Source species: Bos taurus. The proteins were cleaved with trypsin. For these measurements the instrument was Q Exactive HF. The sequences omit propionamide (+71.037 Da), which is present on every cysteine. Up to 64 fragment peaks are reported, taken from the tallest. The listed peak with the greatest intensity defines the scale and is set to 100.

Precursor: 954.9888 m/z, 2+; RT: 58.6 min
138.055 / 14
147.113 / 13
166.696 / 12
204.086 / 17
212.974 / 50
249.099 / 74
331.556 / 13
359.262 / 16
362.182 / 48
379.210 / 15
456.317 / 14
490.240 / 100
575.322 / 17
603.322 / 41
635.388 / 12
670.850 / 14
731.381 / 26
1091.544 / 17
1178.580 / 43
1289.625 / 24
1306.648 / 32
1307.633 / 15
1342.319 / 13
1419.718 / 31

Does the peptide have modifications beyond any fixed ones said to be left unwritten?
Yes. On the peptide: cyclisation to pyroglutamate on the N-terminus.

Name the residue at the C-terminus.
That is lysine (K).

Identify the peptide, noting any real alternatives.
[-17.0265]-QHLQIQSSQSSLDDVIK
Reliability: 0.99

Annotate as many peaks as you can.
147.113  y1
359.262  y3
1091.544  y10
1178.580  y11
1306.648  y12
1419.718  y13
249.099  b2
362.182  b3
490.240  b4
603.322  b5
731.381  b6
1289.625  y12-NH3
379.210  internal HLQ

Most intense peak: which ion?
m/z 490.240 is b4: the first 4 residues (QHLQ), charge 1+.